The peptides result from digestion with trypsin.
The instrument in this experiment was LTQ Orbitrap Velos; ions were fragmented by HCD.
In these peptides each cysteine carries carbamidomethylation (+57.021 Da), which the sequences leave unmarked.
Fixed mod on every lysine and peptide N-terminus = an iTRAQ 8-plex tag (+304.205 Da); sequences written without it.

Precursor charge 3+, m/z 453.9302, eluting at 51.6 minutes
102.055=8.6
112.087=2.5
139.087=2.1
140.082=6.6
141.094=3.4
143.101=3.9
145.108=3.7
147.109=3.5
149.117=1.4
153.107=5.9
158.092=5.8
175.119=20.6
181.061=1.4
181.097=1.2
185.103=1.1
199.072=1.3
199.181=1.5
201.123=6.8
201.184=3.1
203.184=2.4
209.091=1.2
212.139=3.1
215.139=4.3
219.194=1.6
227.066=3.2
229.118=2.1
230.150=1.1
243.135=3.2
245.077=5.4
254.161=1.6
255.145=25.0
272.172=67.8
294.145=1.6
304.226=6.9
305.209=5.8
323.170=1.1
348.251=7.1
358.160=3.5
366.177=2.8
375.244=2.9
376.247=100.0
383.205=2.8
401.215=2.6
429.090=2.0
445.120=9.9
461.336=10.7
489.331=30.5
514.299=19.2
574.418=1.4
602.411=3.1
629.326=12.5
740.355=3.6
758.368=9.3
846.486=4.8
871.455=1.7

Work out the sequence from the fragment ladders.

Precursor record: m/z 453.9302 | charge 3+ | neutral mass 1358.769 Da.

From the C-terminus, the y series, with water plus one proton (19.018) as its origin:
y1 175.119: +156.101 = R
y2 272.172: +97.053 = P
y3 401.215: +129.043 = E
y4 514.299: +113.084 = L/I
y5 629.326: +115.027 = D
y6 758.368: +129.042 = E
y7 871.455: +113.087 = L/I
Subtracting the last y ion from MH+: 488.32 = a gap, perhaps A + L/I, after taking off the terminal +304.21

In the b series, reading runs from the N-terminus and begins at a proton (1.007):
b1 376.247: +375.240 = A with the terminal +304.21
b2 489.331: +113.084 = L/I
b 846.486: +357.155 = a stretch that the mass alone does not identify

Match: AIIEDLEPR, calculated mass 1358.771 Da. The ladders do not distinguish L from I.

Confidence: 99%
What each peak is: 102.055 immonium E, 112.087 immonium R-NH3, 158.092 y1-NH3, 175.119 y1, 201.123 internal DL-CO, 215.139 internal IE-CO, 227.066 internal ED-H2O, 229.118 internal DL, 243.135 internal IE, 245.077 internal ED, 254.161 y2-H2O, 255.145 y2-NH3, 272.172 y2, 305.209 tag ion, 348.251 a1, 358.160 internal IED, 376.247 b1, 383.205 y3-H2O, 401.215 y3, 461.336 a2, 489.331 b2, 514.299 y4, 574.418 a3, 629.326 y5, 740.355 y6-H2O, 758.368 y6, 846.486 b5, 871.455 y7